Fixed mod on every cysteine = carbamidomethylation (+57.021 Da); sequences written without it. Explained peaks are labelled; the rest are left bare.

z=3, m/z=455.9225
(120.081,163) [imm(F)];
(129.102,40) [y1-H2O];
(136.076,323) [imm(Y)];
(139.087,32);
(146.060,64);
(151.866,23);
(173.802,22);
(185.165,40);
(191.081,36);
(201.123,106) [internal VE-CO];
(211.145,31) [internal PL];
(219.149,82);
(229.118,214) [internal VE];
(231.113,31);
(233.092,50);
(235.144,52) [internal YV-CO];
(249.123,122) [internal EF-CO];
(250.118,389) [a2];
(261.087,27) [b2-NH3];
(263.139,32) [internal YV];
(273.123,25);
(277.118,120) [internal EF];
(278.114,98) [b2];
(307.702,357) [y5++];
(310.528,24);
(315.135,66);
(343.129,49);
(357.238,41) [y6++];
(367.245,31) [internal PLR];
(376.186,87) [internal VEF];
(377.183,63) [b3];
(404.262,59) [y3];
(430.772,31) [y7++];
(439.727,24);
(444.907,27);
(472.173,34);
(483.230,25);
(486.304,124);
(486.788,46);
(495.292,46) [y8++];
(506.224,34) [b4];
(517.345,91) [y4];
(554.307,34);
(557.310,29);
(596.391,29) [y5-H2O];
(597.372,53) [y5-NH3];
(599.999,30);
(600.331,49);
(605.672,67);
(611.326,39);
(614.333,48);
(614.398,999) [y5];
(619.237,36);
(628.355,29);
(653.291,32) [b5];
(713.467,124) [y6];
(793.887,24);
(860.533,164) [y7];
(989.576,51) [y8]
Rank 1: NYVEFVPLRTK 99%
Formula: C64H100N16O17; Error: +0.3 ppm; Intensity explained: 77%; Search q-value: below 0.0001

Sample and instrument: The sample under study is from Trichoplusia ni. Recorded for this sample: strain: High Five cells; material: purified recombinant human UBR4/KCMF1/CALM1 complex with copurified insect proteins; extract: HisTrap affinity and size-exclusion purification. Peptides were produced with trypsin as the protease. MS/MS on Orbitrap Exploris 480, fragmentation by HCD.